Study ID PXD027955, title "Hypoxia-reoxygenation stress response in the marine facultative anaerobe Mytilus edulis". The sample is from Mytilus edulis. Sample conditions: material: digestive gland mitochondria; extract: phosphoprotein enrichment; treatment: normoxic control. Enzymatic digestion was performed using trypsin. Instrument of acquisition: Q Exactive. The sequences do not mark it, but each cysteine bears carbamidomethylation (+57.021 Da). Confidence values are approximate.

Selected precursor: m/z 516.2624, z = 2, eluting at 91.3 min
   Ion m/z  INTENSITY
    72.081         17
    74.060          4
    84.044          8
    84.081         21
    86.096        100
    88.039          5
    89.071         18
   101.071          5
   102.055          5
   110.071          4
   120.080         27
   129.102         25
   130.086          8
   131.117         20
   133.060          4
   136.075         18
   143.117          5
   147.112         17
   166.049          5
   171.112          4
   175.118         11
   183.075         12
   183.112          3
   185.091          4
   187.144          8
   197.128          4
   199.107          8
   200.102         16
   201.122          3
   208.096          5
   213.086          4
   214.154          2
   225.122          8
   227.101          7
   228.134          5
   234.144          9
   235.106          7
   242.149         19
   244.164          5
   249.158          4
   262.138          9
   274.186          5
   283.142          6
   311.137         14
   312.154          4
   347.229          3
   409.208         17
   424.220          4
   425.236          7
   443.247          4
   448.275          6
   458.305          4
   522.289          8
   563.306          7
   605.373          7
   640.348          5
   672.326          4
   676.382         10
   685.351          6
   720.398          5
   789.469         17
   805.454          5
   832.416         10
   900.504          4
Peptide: AQFYIFDK
Match confidence: 0.99
Lower-ranked matches: none in contention
Elemental formula: C51H70N10O13 | Monoisotopic mass: 1030.5124 Da | Backbone bonds with an ion: 6 of 7 | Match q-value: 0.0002 | Protein's organism: Mytilus edulis | Observed mass: 1030.510 Da | Order taken from the database: A1-Q2
Matched peaks: imm Q-NH3 = 84.044, imm K-NH3 = 84.081, imm L/I = 86.096, imm D = 88.039, imm Q = 101.071, imm F = 120.080, y(1)-H2O = 129.102, y(1)-NH3 = 130.086, imm Y = 136.075, y(1) = 147.112, b(2)-NH3 = 183.075, b(2) = 200.102, y(2) = 262.138, y(3) = 409.208, int. FYI = 424.220, y(4) = 522.289, y(5) = 685.351, y(6) = 832.416